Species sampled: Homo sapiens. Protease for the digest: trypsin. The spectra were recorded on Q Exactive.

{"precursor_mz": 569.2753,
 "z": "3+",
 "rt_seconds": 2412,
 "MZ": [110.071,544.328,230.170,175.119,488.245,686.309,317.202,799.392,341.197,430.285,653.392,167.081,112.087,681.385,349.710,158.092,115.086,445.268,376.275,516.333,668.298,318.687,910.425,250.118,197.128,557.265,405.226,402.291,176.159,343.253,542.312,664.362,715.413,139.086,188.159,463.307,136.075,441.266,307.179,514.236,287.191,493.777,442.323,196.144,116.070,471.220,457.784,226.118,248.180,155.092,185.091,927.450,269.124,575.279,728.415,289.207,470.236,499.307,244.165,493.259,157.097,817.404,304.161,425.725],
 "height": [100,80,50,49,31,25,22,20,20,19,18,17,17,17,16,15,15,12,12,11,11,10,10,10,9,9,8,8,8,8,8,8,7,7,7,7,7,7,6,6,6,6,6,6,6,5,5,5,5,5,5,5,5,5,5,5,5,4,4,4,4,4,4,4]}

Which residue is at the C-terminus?
R, that is, arginine.

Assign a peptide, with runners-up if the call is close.
[TMT6plex]-SINHQIES[Phospho]PSER - 99%

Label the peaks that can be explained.
y1 175.119; y2 304.161; y4 488.245; b1 317.202; b2 430.285; b3 544.328; b4 681.385; b4++ 341.197; b5++ 405.226; y1-NH3 158.092; y4-H2O 470.236; y4-NH3 471.220; y5-H3PO4 557.265; y6-H3PO4 686.309; y7-H3PO4 799.392; y8-H3PO4 927.450; b4-NH3 664.362; a1 289.207; a2 402.291; a3 516.333; a4 653.392; internal-PS-CO 157.097; internal-PS-H2O 167.081; internal-PS 185.091; H immonium 110.071; R-NH3 immonium 112.087; cleaved tag 230.170